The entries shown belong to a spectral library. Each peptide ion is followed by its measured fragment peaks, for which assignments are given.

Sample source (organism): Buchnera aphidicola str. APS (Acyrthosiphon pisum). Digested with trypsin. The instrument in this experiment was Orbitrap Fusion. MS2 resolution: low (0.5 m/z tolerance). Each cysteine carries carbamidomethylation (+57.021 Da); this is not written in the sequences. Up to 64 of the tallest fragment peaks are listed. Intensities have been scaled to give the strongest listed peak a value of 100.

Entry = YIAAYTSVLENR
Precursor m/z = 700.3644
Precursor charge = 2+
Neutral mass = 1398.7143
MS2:
120.1(10)
129.1(22)
130.1(11)
136.1(71)
143.2(7)
147.2(14)
171.1(9)
175.1(14) y1
183.3(17)
185.1(21)
186.1(7)
199.1(10)
211.1(17)
213.2(6)
228.2(6)
229.1(6)
244.1(7)
249.1(74) a2
250.3(6)
260.3(6)
272.2(17) y2-NH3
277.2(38) b2
278.0(7)
285.2(9)
289.2(13) y2
306.1(9)
348.3(29) b3
367.2(6)
369.2(10)
391.3(8) a4
407.4(6)
418.3(6) y3
419.4(6) b4
454.1(9)
482.2(10)
531.4(14) y4
556.0(8)
559.3(6)
562.7(6)
564.5(32)
630.4(8) y5
691.3(7) precursor-H2O(2+)
708.8(7)
717.5(25) y6
771.6(8)
772.5(7)
790.5(7)
791.4(6)
800.5(7) y7-H2O
818.5(70) y7
819.4(18) y7 isotope
820.2(6)
872.8(6)
903.6(9)
917.6(19)
918.6(9)
981.5(56) y8
982.4(21) y8 isotope
1016.6(12)
1052.6(32) y9
1053.6(8) y9 isotope
1123.7(100) y10
1124.7(29) y10 isotope
1128.1(7)
Confidence: very strong

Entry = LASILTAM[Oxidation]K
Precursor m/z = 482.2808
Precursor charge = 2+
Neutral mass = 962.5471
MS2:
120.0(84)
129.1(28) y1-H2O
130.1(12)
131.2(8)
136.1(24)
143.2(11)
147.1(20) y1
155.1(9)
157.1(100) a2
158.1(18)
159.0(13)
169.1(9)
173.1(36)
175.1(37)
185.2(65) b2
186.2(10)
197.1(12)
199.3(8)
201.1(18)
215.2(8)
217.2(19)
219.2(18)
230.2(10)
245.1(16)
247.2(8)
254.2(27) b3-H2O
268.1(9)
272.2(13) b3
294.1(22) y2
301.2(15)
314.1(14)
322.1(8)
328.3(8)
332.2(19)
333.3(7)
339.3(8)
343.1(9)
345.3(11)
355.2(8)
357.3(8) a4
365.3(21) y3
402.2(15)
403.1(10)
432.3(13)
438.6(13)
464.4(9)
466.3(23) y4
515.4(25)
516.4(11)
533.4(81)
534.3(23)
579.4(23) y5
580.5(8) y5 isotope
589.4(9)
628.5(8)
632.4(70)
633.4(20)
715.5(27)
716.4(11)
779.5(96) y7
780.5(41) y7 isotope
781.4(13)
786.5(8)
850.5(14) y8
Confidence: very strong

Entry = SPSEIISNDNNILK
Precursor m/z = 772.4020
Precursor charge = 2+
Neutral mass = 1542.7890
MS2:
120.1(48)
129.2(78) y1-H2O
130.1(40)
136.1(36)
143.2(40)
147.1(56) y1
157.1(43) a2
159.1(33)
171.1(31)
175.2(59)
181.2(25)
183.1(35)
185.0(100) b2
187.2(36)
199.3(35)
213.2(46)
215.2(24)
228.2(24)
230.2(29)
242.2(36) y2-H2O
244.1(28) a3
254.1(29) b3-H2O
260.3(24) y2
272.3(42) b3
314.1(38)
326.3(35)
383.2(52) b4-H2O
384.3(27)
401.1(63) b4
486.3(33)
500.4(48)
514.4(50) b5
515.3(30)
528.3(25)
529.3(29)
532.3(27)
545.3(30)
546.5(27)
564.0(39)
606.3(28)
633.8(30)
662.5(29)
679.0(24)
681.6(29)
692.6(34)
708.1(28)
709.2(32)
710.3(37)
717.5(25)
737.5(25)
755.4(28)
758.9(27)
763.3(24) precursor-H2O(2+)
764.1(50)
830.5(35) y7
913.7(29)
917.5(81) y8
918.6(51) y8 isotope
1001.4(30)
1002.4(37)
1030.6(89) y9
1031.7(38) y9 isotope
1107.5(26)
1143.8(36) y10
Confidence: very strong